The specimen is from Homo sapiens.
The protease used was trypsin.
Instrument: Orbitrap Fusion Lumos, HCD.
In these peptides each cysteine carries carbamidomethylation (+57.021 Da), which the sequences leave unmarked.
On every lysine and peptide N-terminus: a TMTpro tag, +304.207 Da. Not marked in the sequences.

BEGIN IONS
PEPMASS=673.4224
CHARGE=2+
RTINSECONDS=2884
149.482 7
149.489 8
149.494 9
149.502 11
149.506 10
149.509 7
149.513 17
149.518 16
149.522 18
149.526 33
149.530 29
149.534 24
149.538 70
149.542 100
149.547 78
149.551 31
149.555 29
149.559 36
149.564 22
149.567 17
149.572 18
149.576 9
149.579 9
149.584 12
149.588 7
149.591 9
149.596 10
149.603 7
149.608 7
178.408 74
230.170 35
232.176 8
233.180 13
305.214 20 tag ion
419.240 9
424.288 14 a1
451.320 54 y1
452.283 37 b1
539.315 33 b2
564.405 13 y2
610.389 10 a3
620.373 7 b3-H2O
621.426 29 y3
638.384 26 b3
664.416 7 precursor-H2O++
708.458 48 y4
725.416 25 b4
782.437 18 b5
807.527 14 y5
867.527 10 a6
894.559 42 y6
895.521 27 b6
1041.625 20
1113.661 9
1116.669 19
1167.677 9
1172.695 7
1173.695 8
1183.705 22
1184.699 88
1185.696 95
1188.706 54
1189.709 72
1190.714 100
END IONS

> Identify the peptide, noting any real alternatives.
FSVSGLK
How sure: near certain, 99%

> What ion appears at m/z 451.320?
m/z 451.320 is labelled y1, which refers to the last residue (K), charge 1+.

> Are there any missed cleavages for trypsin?
No, none.

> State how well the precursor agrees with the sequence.
By calculation the m/z is 673.4204, which means an error of +3.0 ppm.